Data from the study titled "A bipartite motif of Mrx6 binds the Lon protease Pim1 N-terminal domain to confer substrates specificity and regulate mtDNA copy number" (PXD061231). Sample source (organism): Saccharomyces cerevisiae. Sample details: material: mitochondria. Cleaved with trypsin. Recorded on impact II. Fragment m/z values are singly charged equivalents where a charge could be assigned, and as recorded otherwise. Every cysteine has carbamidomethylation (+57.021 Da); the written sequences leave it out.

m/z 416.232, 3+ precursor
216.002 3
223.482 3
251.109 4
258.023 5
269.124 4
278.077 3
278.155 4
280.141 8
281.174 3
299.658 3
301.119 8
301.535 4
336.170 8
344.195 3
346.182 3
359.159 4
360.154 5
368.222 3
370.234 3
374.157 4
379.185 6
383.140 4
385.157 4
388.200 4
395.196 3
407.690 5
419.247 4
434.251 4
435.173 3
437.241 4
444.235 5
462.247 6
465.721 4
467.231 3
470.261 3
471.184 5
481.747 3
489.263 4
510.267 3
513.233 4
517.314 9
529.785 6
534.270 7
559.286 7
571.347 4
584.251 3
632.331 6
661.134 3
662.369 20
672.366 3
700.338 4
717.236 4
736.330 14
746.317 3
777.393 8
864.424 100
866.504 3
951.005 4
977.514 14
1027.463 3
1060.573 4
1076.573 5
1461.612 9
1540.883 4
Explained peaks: 278.155 is y2, 489.263 is y8++, 529.785 is y9-H2O++, 662.369 is y5, 777.393 is y6, 864.424 is y7, 977.514 is y8, 1076.573 is y9
Call: AVVISDERVMK
Estimated confidence: near certain, 99%
Chemical formula: C53H95N15O17S
Monoisotopic mass: 1245.6751 Da
Share of listed intensity explained: 39%
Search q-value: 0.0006
Observed mass: 1245.674 Da